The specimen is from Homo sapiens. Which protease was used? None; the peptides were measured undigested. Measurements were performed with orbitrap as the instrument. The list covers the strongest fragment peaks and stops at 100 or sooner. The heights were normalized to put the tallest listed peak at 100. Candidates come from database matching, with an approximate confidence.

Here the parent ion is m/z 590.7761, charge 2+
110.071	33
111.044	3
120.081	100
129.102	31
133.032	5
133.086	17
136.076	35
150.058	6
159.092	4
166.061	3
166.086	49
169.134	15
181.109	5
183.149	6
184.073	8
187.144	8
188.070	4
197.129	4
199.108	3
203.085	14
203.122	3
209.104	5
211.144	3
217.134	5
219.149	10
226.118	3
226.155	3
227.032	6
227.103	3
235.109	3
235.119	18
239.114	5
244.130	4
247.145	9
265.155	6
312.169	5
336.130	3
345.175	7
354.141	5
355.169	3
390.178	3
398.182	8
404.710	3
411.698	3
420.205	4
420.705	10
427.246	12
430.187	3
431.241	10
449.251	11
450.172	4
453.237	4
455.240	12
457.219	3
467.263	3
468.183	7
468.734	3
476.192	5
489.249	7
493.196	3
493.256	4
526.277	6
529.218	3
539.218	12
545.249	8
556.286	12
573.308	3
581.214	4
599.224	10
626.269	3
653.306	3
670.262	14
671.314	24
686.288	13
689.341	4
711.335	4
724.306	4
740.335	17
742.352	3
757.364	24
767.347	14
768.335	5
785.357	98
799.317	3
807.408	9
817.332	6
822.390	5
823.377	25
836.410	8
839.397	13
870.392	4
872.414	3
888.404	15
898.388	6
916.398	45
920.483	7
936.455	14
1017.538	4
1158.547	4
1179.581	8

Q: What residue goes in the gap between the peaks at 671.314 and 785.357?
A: Spacing 114.043 -> asparagine (N), residue mass 114.043.

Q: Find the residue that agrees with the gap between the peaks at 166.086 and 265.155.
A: The match is valine (V): gap 99.069, residue mass 99.068.

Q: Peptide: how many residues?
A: 10 amino acid residues.

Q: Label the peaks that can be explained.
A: 166.086 = y1, 265.155 = y2, 247.145 = b2, 455.240 = b4, 556.286 = b5, 671.314 = b6, 785.357 = b7, 916.398 = b8, 653.306 = b6-H2O, 767.347 = b7-H2O, 768.335 = b7-NH3, 898.388 = b8-H2O, 219.149 = a2, 427.246 = a4, 757.364 = a7, 888.404 = a8, 181.109 = int. AH-CO, 209.104 = int. AH, 239.114 = int. HT, 336.130 = int. HTD-H2O, 354.141 = int. HTD, 457.219 = int. FAHT, 468.183 = int. HTDN, 110.071 = imm(H), 120.081 = imm(F)

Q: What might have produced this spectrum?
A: VFAHTDNMVF (0.99)

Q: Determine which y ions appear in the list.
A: y1 and y2.